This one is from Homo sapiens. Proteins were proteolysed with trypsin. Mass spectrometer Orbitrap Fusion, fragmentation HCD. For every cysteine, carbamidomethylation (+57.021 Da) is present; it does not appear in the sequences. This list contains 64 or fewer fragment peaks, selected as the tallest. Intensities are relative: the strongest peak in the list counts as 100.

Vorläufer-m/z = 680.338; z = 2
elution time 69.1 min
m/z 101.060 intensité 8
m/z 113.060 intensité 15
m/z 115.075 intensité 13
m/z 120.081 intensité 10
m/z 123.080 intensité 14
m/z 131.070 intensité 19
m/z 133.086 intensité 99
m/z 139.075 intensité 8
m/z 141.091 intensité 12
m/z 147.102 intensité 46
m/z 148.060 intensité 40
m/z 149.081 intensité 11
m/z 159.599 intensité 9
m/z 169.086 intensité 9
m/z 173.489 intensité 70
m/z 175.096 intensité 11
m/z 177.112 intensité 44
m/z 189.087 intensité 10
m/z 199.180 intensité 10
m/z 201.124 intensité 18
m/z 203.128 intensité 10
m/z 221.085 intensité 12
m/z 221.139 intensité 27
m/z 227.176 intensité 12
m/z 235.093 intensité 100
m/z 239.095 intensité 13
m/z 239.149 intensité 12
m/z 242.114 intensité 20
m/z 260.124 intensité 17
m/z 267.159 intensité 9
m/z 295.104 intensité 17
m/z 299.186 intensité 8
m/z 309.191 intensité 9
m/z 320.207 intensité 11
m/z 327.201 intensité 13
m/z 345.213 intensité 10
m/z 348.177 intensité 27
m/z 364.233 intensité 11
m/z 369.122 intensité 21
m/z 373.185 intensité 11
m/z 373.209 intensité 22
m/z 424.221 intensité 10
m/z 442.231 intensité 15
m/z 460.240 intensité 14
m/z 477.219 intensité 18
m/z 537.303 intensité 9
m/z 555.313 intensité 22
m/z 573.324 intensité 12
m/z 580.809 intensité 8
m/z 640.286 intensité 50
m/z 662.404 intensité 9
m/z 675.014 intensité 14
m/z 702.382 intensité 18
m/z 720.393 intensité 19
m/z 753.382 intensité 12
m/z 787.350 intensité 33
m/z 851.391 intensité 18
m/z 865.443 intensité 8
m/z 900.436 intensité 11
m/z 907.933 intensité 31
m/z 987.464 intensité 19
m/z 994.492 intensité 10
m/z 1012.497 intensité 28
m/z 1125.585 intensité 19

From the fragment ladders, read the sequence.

The 2+ precursor at m/z 680.338 corresponds to a neutral mass of 1358.661 Da.

Series: y; read from: C-terminus; start: water plus a proton (19.018):
y1 148.060: +129.042 = E
y2 235.093: +87.033 = S
y3 348.177: +113.084 = L/I
y4 477.219: +129.042 = E
y5 640.286: +163.067 = Y
y6 787.350: +147.064 = F
y7 900.436: +113.086 = L/I
y8 987.464: +87.028 = S
Interval from the last y ion to the full peptide (MH+): 372.20 = a gap that this step does not resolve

b ions in order from the N-terminus, measured from a proton (1.007):
b2 189.087: +188.080 = a gap consistent with G + M, or S + T
b3 260.124: +71.037 = A
b4 373.209: +113.085 = L/I
b5 460.240: +87.031 = S
b6 573.324: +113.084 = L/I
b7 720.393: +147.069 = F
b9 1012.497: +292.104 = a gap consistent with E + Y
b10 1125.585: +113.088 = L/I
From the end of the b ladder to the whole peptide (MH+, less water): 216.07 = a gap consistent with D + T, or E + S

Partial sequence: [188.080 Da]ALSLFYELSE. L is written for L/I.

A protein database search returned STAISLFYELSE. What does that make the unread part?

Gap 188.080 -> ST (188.080)
Peptide mass: 1358.661 Da (calculated).

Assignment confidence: secure
Marked peaks: 120.08 imm F; 148.06 y1; 189.09 b2; 201.12 internal IS; 235.09 y2; 242.11 b3-18; 260.12 b3; 345.21 a4; 348.18 y3; 373.21 b4; 424.22 internal LFY; 442.23 b5-18; 460.24 b5; 477.22 y4; 555.31 b6-18; 573.32 b6; 640.29 y5; 702.38 b7-18; 720.39 b7; 787.35 y6; 865.44 b8-18; 900.44 y7; 987.46 y8; 994.49 b9-18; 1012.50 b9; 1125.59 b10